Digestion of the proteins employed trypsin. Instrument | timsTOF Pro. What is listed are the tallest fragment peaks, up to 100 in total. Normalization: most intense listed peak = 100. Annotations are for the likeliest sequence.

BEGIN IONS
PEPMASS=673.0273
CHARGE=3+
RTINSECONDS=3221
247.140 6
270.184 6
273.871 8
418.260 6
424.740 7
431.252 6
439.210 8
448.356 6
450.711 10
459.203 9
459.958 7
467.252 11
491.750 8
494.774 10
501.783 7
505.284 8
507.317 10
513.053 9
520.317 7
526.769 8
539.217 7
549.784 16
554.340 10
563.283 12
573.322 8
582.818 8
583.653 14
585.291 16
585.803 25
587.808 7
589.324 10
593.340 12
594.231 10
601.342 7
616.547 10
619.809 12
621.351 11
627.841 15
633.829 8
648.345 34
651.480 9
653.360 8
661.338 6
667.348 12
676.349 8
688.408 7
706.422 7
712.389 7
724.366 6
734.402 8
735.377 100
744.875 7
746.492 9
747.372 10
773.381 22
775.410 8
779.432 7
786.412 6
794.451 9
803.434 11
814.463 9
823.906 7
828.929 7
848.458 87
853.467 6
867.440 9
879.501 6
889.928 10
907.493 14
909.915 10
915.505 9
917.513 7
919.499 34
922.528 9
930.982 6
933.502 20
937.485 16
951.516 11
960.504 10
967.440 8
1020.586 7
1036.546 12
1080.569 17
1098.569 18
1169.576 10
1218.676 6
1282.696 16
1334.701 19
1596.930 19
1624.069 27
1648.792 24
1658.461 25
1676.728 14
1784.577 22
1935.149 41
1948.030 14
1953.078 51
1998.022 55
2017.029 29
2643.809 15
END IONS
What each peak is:
- 648.345: y5
- 735.377: y6 +S
- 848.458: y7 +I
- 424.740: y7^2
- 919.499: y8 +A
- 1648.792: y15
- 930.982: y17^2 +VL
- 593.340: b6
- 706.422: b7 +L
- 951.516: b10 +SGT
- 1098.569: b11 +M(+15.99)
- 549.784: b11^2
- 1169.576: b12 +A
- 585.291: b12^2
- 1282.696: b13 +I
- 828.929: b16^2 +SE(+57.02)T
- 747.372: y14-H2O^2
- 688.408: b7-H2O
- 933.502: b10-H2O
- 467.252: b10-H2O^2
- 1080.569: b11-H2O
- 1218.676: b13-CH4SO
- 676.349: b14-H2O^2
- 667.348: p-NH3^3
Plausible peptides:
1. VGVLHSLSGTM(+15.99)AISE(+57.02)TTLK (prob. 55%)
2. VGVLHSLSGTM(+15.99)AISETTLK(+57.02) (prob. 10%)
Positional isomers that this scan does not fully resolve.
Neutral mass: 2016.060 Da